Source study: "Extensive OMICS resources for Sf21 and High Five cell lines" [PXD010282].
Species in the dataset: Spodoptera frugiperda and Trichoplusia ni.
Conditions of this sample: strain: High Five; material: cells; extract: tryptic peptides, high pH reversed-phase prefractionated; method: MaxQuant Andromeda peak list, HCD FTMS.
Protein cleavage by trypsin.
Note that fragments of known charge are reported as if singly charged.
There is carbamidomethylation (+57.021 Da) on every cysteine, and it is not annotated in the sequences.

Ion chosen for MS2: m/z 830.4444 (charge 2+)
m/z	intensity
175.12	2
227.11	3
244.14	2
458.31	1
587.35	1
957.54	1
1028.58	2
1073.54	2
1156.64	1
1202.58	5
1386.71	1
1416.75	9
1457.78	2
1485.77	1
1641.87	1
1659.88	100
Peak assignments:
| m/z | ion |
|---|---|
| 175.12 | y(1)+ |
| 458.31 | y(4)+ |
| 587.35 | y(5)+ |
| 957.54 | y(8)+ |
| 1028.58 | y(9)+ |
| 1156.64 | y(10)+ |
| 1416.75 | y(12)+ |
| 244.14 | b(2)+ |
| 1073.54 | b(9)+ |
| 1202.58 | b(10)+ |
| 1386.71 | b(12)+ |
| 1485.77 | b(13)+ |
| 227.11 | b(2)-NH3+ |
| 1457.78 | a(13)+ |
| 1659.88 | parent+ |
Match: SRPYQAQLEEIAVR (secure)
Mods: none
Molecular formula: C72H118N22O23
Theoretical neutral mass: 1658.8740 Da
Precursor mass error: +0.1 ppm
Intensity explained: 99%
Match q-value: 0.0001
Protein match: Endoribonuclease Dicer-like (LOC113506323, A0A7E5WVW5)
Residues: 15-28
Order taken from the database: S1-R2, P3-Y4, Q7-E9, I11-A12